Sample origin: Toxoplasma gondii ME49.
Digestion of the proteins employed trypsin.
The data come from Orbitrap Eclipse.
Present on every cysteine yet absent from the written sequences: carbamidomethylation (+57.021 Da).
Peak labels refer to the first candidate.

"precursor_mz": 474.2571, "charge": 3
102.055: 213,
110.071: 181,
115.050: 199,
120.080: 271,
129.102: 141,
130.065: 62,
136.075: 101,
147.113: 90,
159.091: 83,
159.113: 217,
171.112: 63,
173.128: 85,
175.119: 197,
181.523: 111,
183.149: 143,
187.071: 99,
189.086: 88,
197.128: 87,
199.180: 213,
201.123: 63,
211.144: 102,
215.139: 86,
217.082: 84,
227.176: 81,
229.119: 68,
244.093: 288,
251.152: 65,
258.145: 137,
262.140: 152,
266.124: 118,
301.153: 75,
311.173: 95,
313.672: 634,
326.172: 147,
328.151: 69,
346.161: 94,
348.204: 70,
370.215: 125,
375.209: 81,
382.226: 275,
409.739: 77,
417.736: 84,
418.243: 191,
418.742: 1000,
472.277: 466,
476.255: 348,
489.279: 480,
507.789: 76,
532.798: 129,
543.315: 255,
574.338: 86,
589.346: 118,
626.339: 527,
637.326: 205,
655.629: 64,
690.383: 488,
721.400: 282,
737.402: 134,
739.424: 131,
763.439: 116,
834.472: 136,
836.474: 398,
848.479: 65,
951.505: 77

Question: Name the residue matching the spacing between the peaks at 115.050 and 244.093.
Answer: Peak-to-peak difference 129.043; matches glutamate (E), residue mass 129.043.

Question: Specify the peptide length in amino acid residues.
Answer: Its length is 14 residues.

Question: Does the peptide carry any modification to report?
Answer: No modifications to list.

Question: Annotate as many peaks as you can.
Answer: imm(E) (102.06), imm(H) (110.07), b2 (115.05), y1 (175.12), int(PL-CO) (183.15), int(GE) (187.07), int(LL-CO) (199.18), int(LD-CO) (201.12), int(PL) (211.14), int(LL) (227.18), int(LD) (229.12), b3 (244.09), int(LH) (251.15), y6^2 (313.67), int(LDP) (326.17), int(PLH) (348.20), y7^2 (370.22), y8-H2O^2 (409.74), y4 (418.24), y8^2 (418.74), y9^2 (476.26), y5 (489.28), y10^2 (532.80), y6 (626.34), y7 (739.42), y8 (836.47), y9 (951.51)

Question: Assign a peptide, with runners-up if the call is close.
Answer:
1) GGELLDPLHATAAR: 99%

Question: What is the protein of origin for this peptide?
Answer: Phosphatidylcholine transfer protein (TGME49_231000, A0A125YIF3), residues 387 to 400.

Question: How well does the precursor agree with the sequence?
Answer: The error is +1.7 ppm relative to the theoretical m/z of 474.2563.